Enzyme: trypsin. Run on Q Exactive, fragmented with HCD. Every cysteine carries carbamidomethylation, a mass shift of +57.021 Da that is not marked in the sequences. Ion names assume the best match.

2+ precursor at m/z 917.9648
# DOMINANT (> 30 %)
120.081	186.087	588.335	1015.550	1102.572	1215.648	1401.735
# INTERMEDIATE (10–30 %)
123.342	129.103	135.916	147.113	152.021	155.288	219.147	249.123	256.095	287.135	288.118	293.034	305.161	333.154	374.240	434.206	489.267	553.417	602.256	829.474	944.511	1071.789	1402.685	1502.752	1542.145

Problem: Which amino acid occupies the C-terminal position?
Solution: Lysine, K.

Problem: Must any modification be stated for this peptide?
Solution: No.

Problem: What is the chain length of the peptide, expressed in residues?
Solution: The peptide is 19 residues long.

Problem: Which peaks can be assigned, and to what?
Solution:
147.113 y1
374.240 y4
489.267 y5
588.335 y6
829.474 y8
944.511 y9
1015.550 y10
1102.572 y11
1215.648 y12
1401.735 y14
1502.752 y15
186.087 b3
333.154 b4
434.206 b5
129.103 y1-H2O
602.256 b7-H2O
305.161 a4
249.123 FT internal
288.118 TGE internal
120.081 immonium F

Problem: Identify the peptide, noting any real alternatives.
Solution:
* GGAFTGEISADQLVDAGVK (prob. 99%)

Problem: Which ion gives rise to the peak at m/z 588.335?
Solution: Ion: y6. m/z: 588.335. Corresponds to the last 6 residues (VDAGVK), charge 1+.

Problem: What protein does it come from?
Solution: Triosephosphate isomerase (PHYPA_003771, A9RB04), residues 72 to 90.

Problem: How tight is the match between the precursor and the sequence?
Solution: The calculated m/z is 917.9627, so the error is +2.3 ppm.

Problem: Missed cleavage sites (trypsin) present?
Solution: None.